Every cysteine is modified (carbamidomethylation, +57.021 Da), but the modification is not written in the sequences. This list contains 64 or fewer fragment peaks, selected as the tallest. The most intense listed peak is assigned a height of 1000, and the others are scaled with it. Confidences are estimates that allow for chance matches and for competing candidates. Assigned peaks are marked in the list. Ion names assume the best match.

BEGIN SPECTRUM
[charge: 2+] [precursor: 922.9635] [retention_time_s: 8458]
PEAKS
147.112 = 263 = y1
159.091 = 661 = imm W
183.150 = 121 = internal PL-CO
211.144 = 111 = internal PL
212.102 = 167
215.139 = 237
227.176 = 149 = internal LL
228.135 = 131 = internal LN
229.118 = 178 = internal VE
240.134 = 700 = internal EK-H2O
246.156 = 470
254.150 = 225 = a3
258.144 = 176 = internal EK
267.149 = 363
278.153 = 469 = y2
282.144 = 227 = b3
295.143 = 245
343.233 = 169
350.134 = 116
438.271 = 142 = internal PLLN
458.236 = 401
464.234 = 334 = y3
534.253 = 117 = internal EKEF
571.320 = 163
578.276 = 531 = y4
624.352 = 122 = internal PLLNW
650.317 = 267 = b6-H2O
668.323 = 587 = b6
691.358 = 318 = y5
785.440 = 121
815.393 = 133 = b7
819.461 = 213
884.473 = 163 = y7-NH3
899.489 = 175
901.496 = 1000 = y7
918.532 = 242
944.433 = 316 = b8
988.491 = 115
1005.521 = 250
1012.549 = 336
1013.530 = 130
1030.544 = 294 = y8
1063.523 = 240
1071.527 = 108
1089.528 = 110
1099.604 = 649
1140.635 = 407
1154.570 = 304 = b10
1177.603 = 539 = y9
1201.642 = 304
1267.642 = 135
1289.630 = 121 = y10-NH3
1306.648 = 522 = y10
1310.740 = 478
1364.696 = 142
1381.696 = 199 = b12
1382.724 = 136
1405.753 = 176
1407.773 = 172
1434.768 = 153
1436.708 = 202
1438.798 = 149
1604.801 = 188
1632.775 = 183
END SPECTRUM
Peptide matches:
- (-18.01)-EAVEKEFEPLLNWMK (moderate)
Neutral mass: 1843.912 Da

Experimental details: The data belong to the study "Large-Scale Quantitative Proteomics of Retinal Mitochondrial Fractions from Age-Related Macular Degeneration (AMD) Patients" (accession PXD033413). In terms of species, the sample is from Homo sapiens. Proteins were digested with trypsin. Measured on Orbitrap Fusion Lumos.